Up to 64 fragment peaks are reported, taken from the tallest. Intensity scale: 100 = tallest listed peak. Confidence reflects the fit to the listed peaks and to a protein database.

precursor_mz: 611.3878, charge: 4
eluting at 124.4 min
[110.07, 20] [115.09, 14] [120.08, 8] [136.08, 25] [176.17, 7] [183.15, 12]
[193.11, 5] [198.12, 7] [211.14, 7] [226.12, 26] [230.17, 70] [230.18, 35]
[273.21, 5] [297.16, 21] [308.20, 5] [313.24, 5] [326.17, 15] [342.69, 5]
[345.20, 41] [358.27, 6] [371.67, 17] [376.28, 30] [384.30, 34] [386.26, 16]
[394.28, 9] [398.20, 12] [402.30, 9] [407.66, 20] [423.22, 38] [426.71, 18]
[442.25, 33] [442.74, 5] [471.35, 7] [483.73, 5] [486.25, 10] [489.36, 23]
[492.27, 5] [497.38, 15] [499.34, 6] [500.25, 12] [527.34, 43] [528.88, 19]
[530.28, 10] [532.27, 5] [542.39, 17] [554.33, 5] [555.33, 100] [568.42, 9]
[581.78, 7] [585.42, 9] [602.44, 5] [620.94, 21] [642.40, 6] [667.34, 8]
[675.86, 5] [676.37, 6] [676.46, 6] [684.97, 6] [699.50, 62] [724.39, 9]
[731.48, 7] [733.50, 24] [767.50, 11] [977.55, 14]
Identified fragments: 376.28 y(1), 489.36 y(2), 602.44 y(3), 699.50 y(4), 528.88 y(5)++, 585.42 y(6)++, 620.94 y(7)++, 684.97 y(8)++, 733.50 y(9)++, 345.20 b(1), 442.25 b(2), 555.33 b(3), 977.55 b(7), 471.35 y(2)-H2O, 676.46 y(8)-NH3++, 527.34 a(3), 183.15 internal-PL-CO, 198.12 internal-PQ-CO, 211.14 internal-PL, 226.12 internal-PQ, 297.16 internal-PQA, 308.20 internal-PLP, 326.17 internal-PLD, 423.22 internal-PPLD, 542.39 internal-AIK(tmt), 767.50 internal-PQAIK(tmt), 230.17 cleaved tag
Assignment: (tmt)-DPLPPLDPQAIK(tmt)PILK(tmt)
Confidence: 99%
Modified residues: a TMT 6/10/11-plex tag on the N-terminus, a TMT 6/10/11-plex tag on K12 and a TMT 6/10/11-plex tag on K16
Chemical formula: C107[13C]12H199N22[15N]3O28
Calculated monoisotopic mass: 2441.5230 Da
Error: -0.4 ppm
Matched intensity: 62%
Cleavages seen: 12 of 15
Organism: Homo sapiens

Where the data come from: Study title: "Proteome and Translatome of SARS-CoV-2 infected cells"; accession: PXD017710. Sample from Homo sapiens. Digestion of the proteins employed trypsin. Spectra were recorded on Q Exactive HF using HCD fragmentation.